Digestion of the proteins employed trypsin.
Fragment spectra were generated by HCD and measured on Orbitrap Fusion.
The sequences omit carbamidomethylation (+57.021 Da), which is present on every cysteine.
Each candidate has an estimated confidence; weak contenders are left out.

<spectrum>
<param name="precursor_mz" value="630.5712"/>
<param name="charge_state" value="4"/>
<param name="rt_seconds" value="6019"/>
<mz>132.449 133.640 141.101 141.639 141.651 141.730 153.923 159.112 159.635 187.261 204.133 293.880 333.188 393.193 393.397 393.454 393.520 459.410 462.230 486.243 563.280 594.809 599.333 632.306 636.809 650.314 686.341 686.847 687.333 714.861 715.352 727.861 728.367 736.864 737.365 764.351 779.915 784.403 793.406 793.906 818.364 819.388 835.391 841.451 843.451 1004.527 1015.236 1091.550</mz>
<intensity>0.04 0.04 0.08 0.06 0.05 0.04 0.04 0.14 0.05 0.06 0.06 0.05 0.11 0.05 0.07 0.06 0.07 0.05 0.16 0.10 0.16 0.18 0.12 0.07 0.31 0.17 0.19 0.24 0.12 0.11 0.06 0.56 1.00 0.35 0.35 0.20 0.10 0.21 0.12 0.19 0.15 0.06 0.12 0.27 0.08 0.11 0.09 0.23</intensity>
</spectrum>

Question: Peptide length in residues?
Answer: It has 22 residues.

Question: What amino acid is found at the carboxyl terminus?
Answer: Arginine (R).

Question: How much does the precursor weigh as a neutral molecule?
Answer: Using (m/z − 1.00728) × 4, the mass is 2518.256 Da.

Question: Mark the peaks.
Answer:
333.188 y3 +ASR
462.230 y4 +E
563.280 y5 +T
650.314 y6 +S
764.351 y7 +N
835.391 y8 +A
636.809 b10^2+
686.341 b11^2+ +V
736.864 b12^2+ +T
793.406 b13^2+ +I
632.306 y6-H2O
818.364 y8-NH3
727.861 b12-H2O^2+
784.403 b13-H2O^2+
686.847 b11^2+ iso1
737.365 b12^2+ iso1
793.906 b13^2+ iso1

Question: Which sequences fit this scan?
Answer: VRYTQVWSHDVTIVANSTEASR
ID confidence: almost certain, 99%

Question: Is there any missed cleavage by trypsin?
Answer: Yes, 1; the enzyme did not cut after R2.

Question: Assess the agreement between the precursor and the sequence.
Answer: Theoretical m/z = 630.5714, thus error = -0.3 ppm.

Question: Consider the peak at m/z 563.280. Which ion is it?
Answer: The peak at m/z 563.280 is the ion y5, which here means the last 5 residues (TEASR), charge 1+.

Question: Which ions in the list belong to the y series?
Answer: y3, y4, y5, y6, y7 and y8.